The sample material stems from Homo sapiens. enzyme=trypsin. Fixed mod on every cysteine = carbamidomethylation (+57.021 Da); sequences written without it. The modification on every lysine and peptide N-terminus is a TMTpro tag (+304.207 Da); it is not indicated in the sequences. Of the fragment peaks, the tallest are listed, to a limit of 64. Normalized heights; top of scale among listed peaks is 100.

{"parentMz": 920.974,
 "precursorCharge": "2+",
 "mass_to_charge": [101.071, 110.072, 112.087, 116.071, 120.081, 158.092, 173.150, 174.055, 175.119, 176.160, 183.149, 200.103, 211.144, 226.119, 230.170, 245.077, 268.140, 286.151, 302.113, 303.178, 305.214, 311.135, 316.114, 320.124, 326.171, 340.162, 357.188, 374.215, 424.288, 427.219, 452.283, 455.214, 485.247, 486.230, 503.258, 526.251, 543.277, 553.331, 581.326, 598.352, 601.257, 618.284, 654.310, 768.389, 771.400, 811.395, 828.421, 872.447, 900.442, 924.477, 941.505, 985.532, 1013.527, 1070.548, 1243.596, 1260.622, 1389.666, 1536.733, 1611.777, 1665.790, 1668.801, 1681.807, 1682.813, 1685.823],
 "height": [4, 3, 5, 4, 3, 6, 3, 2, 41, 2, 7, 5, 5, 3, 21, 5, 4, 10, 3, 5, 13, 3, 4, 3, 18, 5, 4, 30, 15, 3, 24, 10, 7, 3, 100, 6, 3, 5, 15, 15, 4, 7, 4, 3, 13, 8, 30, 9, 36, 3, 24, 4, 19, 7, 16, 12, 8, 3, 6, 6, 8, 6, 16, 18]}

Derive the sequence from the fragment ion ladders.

Charge 2+ and m/z 920.974 put the neutral mass of the precursor at 1839.933 Da.

With water plus a proton (19.018) as the starting point, the y ladder from the C-terminus reads:
y1 175.119: +156.101 = R
y2 303.178: +128.059 = Q
y3 374.215: +71.037 = A
y4 503.258: +129.043 = E
y5 618.284: +115.026 = D
y7 828.421: +210.137 = a gap that may be L/I + P (this step gives no order)
y8 941.505: +113.084 = L/I
y9 1070.548: +129.043 = E
y10 1260.622: +190.074 = W(+3.99)
y11 1389.666: +129.044 = E
MH+ minus the last y ion: 451.27 = F with the terminal +304.21

b ions: N-terminus first, starting mass one proton (1.007):
b1 452.283: +451.276 = F with the terminal +304.21
b2 581.326: +129.043 = E
b3 771.400: +190.074 = W(+3.99)
b4 900.442: +129.042 = E
b5 1013.527: +113.085 = L/I

Putting the steps together: FEW(+3.99)EL(210.137 Da)DEAQR. This is not a full sequence. Read L as L or I.

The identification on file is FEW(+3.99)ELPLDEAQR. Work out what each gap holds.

210.137 = PL (calculated 210.137)
Its calculated mass is 1839.933 Da, and the precursor gives 1839.933.

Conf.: fairly high
Fragment ions:
| m/z | ion |
|---|---|
| 175.119 | y1 |
| 303.178 | y2 |
| 374.215 | y3 |
| 503.258 | y4 |
| 618.284 | y5 |
| 828.421 | y7 |
| 941.505 | y8 |
| 1070.548 | y9 |
| 1260.622 | y10 |
| 1389.666 | y11 |
| 452.283 | b1 |
| 581.326 | b2 |
| 771.400 | b3 |
| 900.442 | b4 |
| 1013.527 | b5 |
| 158.092 | y1-NH3 |
| 286.151 | y2-NH3 |
| 357.188 | y3-NH3 |
| 485.247 | y4-H2O |
| 486.230 | y4-NH3 |
| 601.257 | y5-NH3 |
| 811.395 | y7-NH3 |
| 924.477 | y8-NH3 |
| 1243.596 | y10-NH3 |
| 424.288 | a1 |
| 553.331 | a2 |
| 872.447 | a4 |
| 985.532 | a5 |
| 183.149 | internal LP-CO |
| 200.103 | internal AQ |
| 211.144 | internal LP |
| 245.077 | internal DE |
| 302.113 | internal EW(+3.99)-H2O |
| 316.114 | internal DEA |
| 320.124 | internal EW(+3.99) |
| 326.171 | internal PLD |
| 455.214 | internal PLDE |
| 526.251 | internal PLDEA |
| 654.310 | internal PLDEAQ |
| 101.071 | imm(Q) |
| 112.087 | imm(R-NH3) |
| 120.081 | imm(F) |
| 305.214 | intact tag |